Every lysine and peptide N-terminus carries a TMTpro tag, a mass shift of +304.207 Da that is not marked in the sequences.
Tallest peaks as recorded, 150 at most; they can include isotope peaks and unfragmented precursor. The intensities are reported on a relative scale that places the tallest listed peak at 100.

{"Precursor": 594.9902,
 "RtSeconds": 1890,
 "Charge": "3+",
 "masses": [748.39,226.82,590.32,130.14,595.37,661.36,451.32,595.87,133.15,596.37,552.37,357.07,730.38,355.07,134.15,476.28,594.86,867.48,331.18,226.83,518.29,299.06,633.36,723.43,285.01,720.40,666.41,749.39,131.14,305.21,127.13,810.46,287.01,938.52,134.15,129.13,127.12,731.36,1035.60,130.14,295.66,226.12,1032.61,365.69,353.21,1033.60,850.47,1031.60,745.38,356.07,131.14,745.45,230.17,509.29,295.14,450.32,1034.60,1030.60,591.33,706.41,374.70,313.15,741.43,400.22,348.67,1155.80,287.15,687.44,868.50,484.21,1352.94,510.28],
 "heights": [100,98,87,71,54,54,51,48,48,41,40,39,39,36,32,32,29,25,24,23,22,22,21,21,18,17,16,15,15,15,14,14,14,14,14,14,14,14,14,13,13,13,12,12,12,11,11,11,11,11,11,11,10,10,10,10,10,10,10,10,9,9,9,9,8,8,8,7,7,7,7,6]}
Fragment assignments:
mz,ion
451.32,y1 +K
552.37,y2 +T
666.41,y3 +N
723.43,y4 +G
810.46,y5 +S
867.48,y6 +G
938.52,y7 +A
518.29,y8²⁺ +P
476.28,b2 +GN
590.32,b3 +N
661.36,b4 +A
748.39,b5 +S
706.41,y4-NH3
353.21,y4-H2O²⁺
509.29,y8-H2O²⁺
730.38,b5-H2O
731.36,b5-NH3
633.36,a4
720.40,a5
226.12,internal PAG
313.15,internal SPAG
484.21,internal PAGSGN
305.21,cleaved tag
127.12,reporter ion
127.13,reporter ion
129.13,reporter ion
130.14,reporter ion
130.14,reporter ion
131.14,reporter ion
131.14,reporter ion
133.15,reporter ion
134.15,reporter ion
134.15,reporter ion
591.33,b3 isotope
749.39,b5 isotope
Peptide matches:
  GNNASPAGSGNTK 0.99
Molecular formula: C61[13C]14H125N19[15N]4O26 | Monoisotopic mass: 1781.9517 Da | Error: -1.7 ppm | Explained intensity: 57% | Order taken from the database: G1-N2

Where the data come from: The proteins were cleaved with trypsin. Run on Orbitrap Fusion Lumos.